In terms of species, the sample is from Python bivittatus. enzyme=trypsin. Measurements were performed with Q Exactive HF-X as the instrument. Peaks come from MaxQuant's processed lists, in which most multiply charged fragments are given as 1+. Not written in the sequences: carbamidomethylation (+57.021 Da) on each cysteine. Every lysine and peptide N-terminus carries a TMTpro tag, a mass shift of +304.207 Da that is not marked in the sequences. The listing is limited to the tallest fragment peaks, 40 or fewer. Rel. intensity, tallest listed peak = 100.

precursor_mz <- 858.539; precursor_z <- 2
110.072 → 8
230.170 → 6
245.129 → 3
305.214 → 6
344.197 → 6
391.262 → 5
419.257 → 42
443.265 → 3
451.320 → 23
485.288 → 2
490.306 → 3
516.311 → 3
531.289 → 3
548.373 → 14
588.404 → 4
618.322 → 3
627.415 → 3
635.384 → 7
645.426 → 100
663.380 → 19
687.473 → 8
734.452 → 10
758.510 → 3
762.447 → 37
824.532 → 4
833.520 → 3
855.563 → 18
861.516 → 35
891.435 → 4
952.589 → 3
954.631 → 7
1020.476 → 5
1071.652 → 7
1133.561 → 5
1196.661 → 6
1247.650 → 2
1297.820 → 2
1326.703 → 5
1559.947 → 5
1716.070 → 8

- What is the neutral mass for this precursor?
  The neutral mass is 1715.063 Da, from (m/z − 1.00728) × 2.

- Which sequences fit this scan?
  NPFVVPLPPK
P(correct): 0.99

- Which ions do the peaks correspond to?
  y1 = 451.320 | y2 = 548.373 | y3 = 645.426 | y4 = 758.510 | y5 = 855.563 | y6 = 954.631 | y9 = 1297.820 | b1 = 419.257 | b2 = 516.311 | b3 = 663.380 | b4 = 762.447 | b5 = 861.516 | b7 = 1071.652 | y3-H2O = 627.415 | a1 = 391.262 | a3 = 635.384 | a4 = 734.452 | a5 = 833.520 | p = 1716.070 | int. PF = 245.129 | int. PFV = 344.197 | int. PFVV = 443.265 | tag ion = 305.214

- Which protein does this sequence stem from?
  Titin (TTN, A0A9F5I8Y1), residues 22026 to 22035.